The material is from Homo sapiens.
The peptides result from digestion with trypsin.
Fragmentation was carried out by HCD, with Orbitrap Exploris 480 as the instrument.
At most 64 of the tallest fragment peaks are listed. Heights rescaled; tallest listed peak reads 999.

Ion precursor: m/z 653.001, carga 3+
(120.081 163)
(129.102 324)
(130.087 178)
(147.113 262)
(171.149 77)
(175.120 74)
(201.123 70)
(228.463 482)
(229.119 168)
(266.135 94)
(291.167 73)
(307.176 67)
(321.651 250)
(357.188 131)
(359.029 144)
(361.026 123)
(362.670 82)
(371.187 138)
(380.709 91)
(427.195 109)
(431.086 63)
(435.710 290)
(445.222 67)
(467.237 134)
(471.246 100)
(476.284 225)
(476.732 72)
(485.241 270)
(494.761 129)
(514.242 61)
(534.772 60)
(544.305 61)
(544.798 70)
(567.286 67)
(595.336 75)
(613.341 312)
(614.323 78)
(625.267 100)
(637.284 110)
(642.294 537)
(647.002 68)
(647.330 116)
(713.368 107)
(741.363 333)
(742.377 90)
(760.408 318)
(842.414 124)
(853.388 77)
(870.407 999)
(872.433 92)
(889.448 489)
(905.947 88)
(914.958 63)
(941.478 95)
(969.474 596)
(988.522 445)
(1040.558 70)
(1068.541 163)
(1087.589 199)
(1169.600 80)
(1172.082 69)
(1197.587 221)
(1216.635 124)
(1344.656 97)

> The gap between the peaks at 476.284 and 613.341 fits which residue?
The peaks are 137.057 apart, matching histidine (H) with residue mass 137.059.

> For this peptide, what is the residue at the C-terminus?
Lysine, written K.

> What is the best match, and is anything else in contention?
NNREQVEVVEFHSNKK
Probability correct: 0.99
Competing matches: none close

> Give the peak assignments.
870.407 b(7)
969.474 b(8)
642.294 b(5)
889.448 y(7)
988.522 y(8)
741.363 b(6)
129.102 y(1)-H2O
760.408 y(6)
613.341 y(5)
435.710 b(7)++
485.241 b(8)++
147.113 y(1)
321.651 b(5)++
476.284 y(4)
1197.587 b(10)
1087.589 y(9)
130.087 y(1)-NH3
229.119 int VE
1068.541 b(9)
120.081 immonium F
371.187 b(6)++
467.237 int HSNK
494.761 y(8)++
842.414 a(7)
1216.635 y(10)
647.330 p-NH3+++
427.195 b(7)-NH3++
713.368 y(12)-H2O++
625.267 b(5)-NH3
1344.656 b(11)
941.478 a(8)
872.433 y(7)-NH3
380.709 y(6)++
905.947 b(15)++
362.670 b(6)-NH3++
853.388 b(7)-NH3
595.336 y(5)-H2O
476.732 b(8)-NH3++
201.123 int VE-CO
647.002 p-H2O+++
307.176 y(5)++
544.305 y(9)++
514.242 b(4)
534.772 b(9)++

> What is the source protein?
40S small subunit processome assembly factor 1 (FSAF1, Q8NDD1), residues 123 to 138.